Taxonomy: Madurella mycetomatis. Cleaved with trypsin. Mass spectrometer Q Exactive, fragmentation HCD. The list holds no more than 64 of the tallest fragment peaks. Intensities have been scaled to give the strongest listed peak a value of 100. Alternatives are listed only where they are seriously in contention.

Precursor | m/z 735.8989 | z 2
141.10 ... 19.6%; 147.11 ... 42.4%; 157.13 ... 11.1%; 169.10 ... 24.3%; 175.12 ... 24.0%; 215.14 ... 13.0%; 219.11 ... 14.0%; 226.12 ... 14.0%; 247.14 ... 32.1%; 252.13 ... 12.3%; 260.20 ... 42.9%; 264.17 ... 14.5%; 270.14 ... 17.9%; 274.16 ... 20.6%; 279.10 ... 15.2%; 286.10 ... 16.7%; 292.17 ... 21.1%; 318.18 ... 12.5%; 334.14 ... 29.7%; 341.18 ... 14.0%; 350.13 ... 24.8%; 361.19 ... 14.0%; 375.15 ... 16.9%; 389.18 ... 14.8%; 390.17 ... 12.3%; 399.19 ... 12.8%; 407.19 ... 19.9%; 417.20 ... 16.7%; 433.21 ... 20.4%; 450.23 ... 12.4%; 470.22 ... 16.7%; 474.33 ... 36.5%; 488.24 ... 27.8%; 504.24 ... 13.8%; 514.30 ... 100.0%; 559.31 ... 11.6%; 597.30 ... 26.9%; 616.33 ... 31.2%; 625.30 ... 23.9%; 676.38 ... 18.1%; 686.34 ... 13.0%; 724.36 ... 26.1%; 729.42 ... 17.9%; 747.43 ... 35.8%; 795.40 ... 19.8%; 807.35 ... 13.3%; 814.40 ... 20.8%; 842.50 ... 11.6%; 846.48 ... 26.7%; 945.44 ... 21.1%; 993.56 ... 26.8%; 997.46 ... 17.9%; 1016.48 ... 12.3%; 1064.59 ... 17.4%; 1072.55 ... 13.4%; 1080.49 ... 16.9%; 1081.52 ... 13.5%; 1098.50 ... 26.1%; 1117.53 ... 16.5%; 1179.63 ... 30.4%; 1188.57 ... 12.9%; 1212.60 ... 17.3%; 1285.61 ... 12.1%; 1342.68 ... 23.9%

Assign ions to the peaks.
147.11 = y1 +K | 260.20 = y2 +I | 474.33 = y4 +TL | 676.38 = y6 +SD | 747.43 = y7 +A | 846.48 = y8 +V | 993.56 = y9 +F | 1064.59 = y10 +A | 1179.63 = y11 +D | 1342.68 = y12 +Y | 292.17 = b2 +KY | 407.19 = b3 +D | 625.30 = b5 +AF | 724.36 = b6 +V | 795.40 = b7 +A | 997.46 = b9 +SD | 1098.50 = b10 +T | 729.42 = y7-H2O | 274.16 = b2-H2O | 389.18 = b3-H2O | 390.17 = b3-NH3 | 433.21 = b8-NH3 2+ | 1080.49 = b10-H2O | 597.30 = b11-H2O 2+ | 264.17 = a2 | 215.14 = int TL | 219.11 = int AF | 247.14 = int FV | 279.10 = int YD | 318.18 = int AFV | 334.14 = int DAF | 350.13 = int YDA | 375.15 = int ASDT | 417.20 = int SDTL

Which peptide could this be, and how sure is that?
KYDAFVASDTLIK - 99%
Likely interfering peptide: AIPATAMQGDPLER [z=2] - 175.12 = y1 | 514.30 = y4 | 814.40 = y7 | 945.44 = y8 | 1016.48 = y9 | 1117.53 = y10 | 1188.57 = y11 | 1285.61 = y12